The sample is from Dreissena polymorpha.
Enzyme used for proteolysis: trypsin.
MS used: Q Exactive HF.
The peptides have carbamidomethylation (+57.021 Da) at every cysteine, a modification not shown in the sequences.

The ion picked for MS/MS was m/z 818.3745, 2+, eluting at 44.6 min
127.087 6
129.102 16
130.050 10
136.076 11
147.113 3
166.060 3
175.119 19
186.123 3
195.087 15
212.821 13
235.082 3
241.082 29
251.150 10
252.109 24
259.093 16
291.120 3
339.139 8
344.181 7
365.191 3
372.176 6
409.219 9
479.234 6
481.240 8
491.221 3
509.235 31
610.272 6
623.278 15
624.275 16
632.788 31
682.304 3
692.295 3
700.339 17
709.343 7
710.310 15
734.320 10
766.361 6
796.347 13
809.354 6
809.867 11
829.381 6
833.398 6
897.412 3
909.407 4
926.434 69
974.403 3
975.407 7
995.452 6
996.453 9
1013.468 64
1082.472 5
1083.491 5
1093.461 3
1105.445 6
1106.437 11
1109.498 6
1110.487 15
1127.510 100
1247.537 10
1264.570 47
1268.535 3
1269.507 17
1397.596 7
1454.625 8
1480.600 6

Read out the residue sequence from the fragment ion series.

For the precursor at m/z 818.3745 in charge state 2+, the neutral mass is 1634.734 Da.

Reading the y ions from the C-terminus, with water plus a proton (19.018) as the start:
y1 175.119: +156.101 = R
y3 409.219: +234.100 = possibly A + Y, or F + S, or H + P (order not shown)
y5 700.339: +291.120 = possibly Q + Y (order not shown)
y6 829.381: +129.042 = E
y7 926.434: +97.053 = P
y8 1013.468: +87.034 = S
y9 1127.510: +114.042 = N
y10 1264.570: +137.060 = H
What remains between the final y ion and the whole peptide (MH+)? 371.17 = an unassigned stretch

From the N-terminus, the b series, with one proton (1.007) as its origin:
b1 130.050: +129.043 = a gap consistent with E
b2 259.093: +129.043 = E
b3 372.176: +113.083 = L/I
b4 509.235: +137.059 = H
b5 623.278: +114.043 = N
b6 710.310: +87.032 = S

What the steps support is [gap 129.043]ELHNSPE[gap 291.120][gap 234.100]R; they leave the rest open. L stands for leucine or isoleucine, which have the same mass.

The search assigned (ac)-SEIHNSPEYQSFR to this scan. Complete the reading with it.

129.043: (ac)-S, 129.043 by calculation
291.120: YQ, 291.122 by calculation
234.100: SF, 234.100 by calculation
Its calculated mass is 1634.732 Da, and the precursor gives 1634.734.

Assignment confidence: confident
Annotated peaks: 130.05 is b1, 136.08 is imm Y, 175.12 is y1, 241.08 is b2-18, 251.15 is IH internal, 252.11 is HN internal, 259.09 is b2, 339.14 is HNS internal, 344.18 is a3, 365.19 is IHN internal, 372.18 is b3, 409.22 is y3, 481.24 is a4, 491.22 is b4-18, 509.24 is b4, 623.28 is b5, 624.28 is y10-17^2, 632.79 is y10^2, 692.30 is b6-18, 700.34 is y5, 710.31 is b6, 829.38 is y6, 909.41 is y7-17, 926.43 is y7, 995.45 is y8-18, 1013.47 is y8, 1109.50 is y9-18, 1110.49 is y9-17, 1127.51 is y9, 1247.54 is y10-17, 1264.57 is y10